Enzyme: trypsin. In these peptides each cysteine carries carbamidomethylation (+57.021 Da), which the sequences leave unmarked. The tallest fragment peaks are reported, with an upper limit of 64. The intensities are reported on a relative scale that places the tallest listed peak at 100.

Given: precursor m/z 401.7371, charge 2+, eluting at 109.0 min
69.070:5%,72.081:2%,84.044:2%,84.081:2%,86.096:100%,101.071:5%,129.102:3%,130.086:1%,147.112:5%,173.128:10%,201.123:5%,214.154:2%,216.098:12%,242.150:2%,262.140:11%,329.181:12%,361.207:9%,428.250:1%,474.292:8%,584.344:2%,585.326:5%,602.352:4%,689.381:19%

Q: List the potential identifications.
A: ISQLVDK
Assignment confidence: 99%

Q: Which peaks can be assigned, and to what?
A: 86.096 [L/I immonium], 689.381 [y6], 329.181 [b3], 216.098 [int(SQ)], 262.140 [y2], 173.128 [a2], 361.207 [y3], 474.292 [y4], 201.123 [b2], 101.071 [Q immonium], 147.112 [y1], 585.326 [y5-NH3], 602.352 [y5], 129.102 [y1-H2O], 72.081 [V immonium], 584.344 [y5-H2O], 242.150 [int(QL)], 84.044 [Q-NH3 immonium], 84.081 [K-NH3 immonium], 214.154 [int(QL-CO)], 130.086 [y1-NH3], 428.250 [int(SQLV)]

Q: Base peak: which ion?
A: That peak, m/z 86.096, is L/I immonium: the immonium ion of leucine or isoleucine.

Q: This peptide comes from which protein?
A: LPP20 lipoprotein (lpp20, P0A0V0, Helicobacter pylori), residues 129 to 135.

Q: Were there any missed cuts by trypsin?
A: Zero missed sites.